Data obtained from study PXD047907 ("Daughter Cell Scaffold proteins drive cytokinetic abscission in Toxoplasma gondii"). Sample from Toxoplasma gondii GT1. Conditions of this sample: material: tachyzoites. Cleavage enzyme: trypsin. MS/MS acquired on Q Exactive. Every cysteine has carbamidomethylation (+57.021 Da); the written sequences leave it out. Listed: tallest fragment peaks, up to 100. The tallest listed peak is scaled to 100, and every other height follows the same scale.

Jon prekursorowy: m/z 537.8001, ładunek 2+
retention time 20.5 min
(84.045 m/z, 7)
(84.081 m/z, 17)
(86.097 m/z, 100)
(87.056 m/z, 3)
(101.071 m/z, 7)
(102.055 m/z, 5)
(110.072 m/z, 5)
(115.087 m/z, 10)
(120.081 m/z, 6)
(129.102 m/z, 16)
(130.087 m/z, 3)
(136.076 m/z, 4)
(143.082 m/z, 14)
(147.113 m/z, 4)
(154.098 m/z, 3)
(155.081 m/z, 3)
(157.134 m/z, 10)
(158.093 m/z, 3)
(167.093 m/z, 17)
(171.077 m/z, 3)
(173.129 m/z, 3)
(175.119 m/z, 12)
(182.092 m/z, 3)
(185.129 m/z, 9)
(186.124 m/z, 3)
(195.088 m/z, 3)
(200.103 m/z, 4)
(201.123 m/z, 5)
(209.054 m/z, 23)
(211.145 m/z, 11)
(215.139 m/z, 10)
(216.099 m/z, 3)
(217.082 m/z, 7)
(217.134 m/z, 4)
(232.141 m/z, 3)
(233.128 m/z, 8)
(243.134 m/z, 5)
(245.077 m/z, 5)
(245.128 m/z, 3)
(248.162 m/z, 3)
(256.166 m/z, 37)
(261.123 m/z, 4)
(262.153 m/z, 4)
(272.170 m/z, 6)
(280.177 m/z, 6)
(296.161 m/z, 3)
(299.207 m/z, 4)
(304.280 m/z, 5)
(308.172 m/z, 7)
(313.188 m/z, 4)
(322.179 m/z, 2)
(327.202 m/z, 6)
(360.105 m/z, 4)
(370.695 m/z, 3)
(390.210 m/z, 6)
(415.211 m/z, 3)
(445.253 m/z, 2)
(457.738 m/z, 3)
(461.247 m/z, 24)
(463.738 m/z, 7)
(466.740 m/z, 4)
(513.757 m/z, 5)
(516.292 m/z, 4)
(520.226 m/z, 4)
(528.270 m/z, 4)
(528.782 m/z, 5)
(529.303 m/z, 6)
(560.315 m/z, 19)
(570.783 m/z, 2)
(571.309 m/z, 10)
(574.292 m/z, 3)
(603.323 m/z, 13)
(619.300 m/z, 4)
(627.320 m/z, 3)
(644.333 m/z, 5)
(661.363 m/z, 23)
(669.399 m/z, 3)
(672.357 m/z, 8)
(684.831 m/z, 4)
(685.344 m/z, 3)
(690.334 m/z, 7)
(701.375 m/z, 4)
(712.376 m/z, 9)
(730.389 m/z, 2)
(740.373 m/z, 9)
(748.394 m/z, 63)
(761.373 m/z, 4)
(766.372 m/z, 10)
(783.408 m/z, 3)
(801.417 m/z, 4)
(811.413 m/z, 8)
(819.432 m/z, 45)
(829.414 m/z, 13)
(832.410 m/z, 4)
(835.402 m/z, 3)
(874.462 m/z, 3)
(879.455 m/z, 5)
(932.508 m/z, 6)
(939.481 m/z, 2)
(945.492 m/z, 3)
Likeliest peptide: AALASTVAQSR
Chance of being right: 99%
Modifications: none
Calculated monoisotopic mass: 1073.5829 Da
Precursor mass error: +2.5 ppm
Matched intensity: 52%
Bond coverage: 9 of 10
Precursor neutral mass: 1073.586 Da
Stretches of unproven order: none
Interpreted peaks: imm(L/I) 86.097, y7 748.394, y8 819.432, b3 256.166, y4 461.247, y6 661.363, y5 560.315, b2 143.082, y1 175.119, internal AL-CO 157.134, a2 115.087, internal AL 185.129, imm(Q) 101.071, imm(Q-NH3) 84.045, b4 327.202, y3 390.210, y9 932.508, internal TV 201.123, y6-NH3 644.333, internal AQ 200.103, y8-H2O 801.417, a4 299.207, y2 262.153, y2-NH3 245.128, y1-NH3 158.093, internal QS 216.099, internal TV-CO 173.129, y7-H2O 730.389, y6-H2O²⁺ 322.179
Probable co-eluting peptide: IEDLNSQAHSAAAQR, charge 3, m/z 537.60; its peaks: b2 243.134, y4 445.253, y5 516.292, y6 603.323, y8 811.413, y9 939.481